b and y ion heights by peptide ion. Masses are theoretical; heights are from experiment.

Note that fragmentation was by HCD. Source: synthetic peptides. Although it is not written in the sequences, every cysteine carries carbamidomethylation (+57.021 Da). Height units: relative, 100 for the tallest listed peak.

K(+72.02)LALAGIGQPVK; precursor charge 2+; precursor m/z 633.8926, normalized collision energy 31
BEGIN PEAKS
[147.113, 57] "y1"
[246.181, 2] "y2"
[314.207, 60] "b2"
[343.234, 61] "y3"
[370.239, 1] "b7 2+"
[385.245, 94] "b3"
[471.293, 7] "y4"
[498.329, 8] "b4"
[528.314, 10] "y5"
[626.387, 11] "b6"
[641.398, 6] "y6"
[698.420, 58] "y7"
[769.457, 49] "y8"
[796.493, 1] "b8"
[882.541, 67] "y9"
[953.578, 100] "y10"
[1066.662, 13] "y11"
END PEAKS

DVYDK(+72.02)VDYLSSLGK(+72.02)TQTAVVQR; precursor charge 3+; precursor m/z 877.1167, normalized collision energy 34
BEGIN PEAKS
[175.119, 100] "y1"
[215.103, 22] "b2"
[303.178, 24] "y2"
[378.166, 9] "b3"
[401.233, 7] "y7 2+"
[402.246, 30] "y3"
[493.193, 8] "b4"
[501.314, 24] "y4"
[572.352, 25] "y5"
[673.399, 32] "y6"
[693.309, 30] "b5"
[792.377, 11] "b6"
[801.458, 32] "y7"
[902.505, 59] "y8"
[907.404, 12] "b7"
[1029.499, 5] "b17 2+"
[1070.468, 14] "b8"
[1102.621, 15] "y9"
[1159.643, 62] "y10"
[1359.759, 9] "y12"
[1446.791, 7] "y13"
END PEAKS

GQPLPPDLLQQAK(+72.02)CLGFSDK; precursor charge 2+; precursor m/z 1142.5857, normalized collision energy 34
BEGIN PEAKS
[147.113, 17] "y1"
[186.087, 100] "b2"
[262.140, 9] "y2"
[283.140, 63] "b3"
[349.172, 27] "y3"
[396.224, 8] "b4"
[496.240, 11] "y4"
[553.262, 33] "y5"
[666.346, 15] "y6"
END PEAKS

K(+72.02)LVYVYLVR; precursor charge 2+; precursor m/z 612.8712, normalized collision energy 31
BEGIN PEAKS
[175.119, 100] "y1"
[274.187, 25] "y2"
[314.207, 41] "b2"
[406.737, 3] "y6 2+"
[413.276, 19] "b3"
[476.281, 9] "b7 2+"
[550.335, 14] "y4"
[649.403, 20] "y5"
[675.408, 14] "b5"
[812.466, 42] "y6"
[911.535, 33] "y7"
[1024.619, 11] "y8"
END PEAKS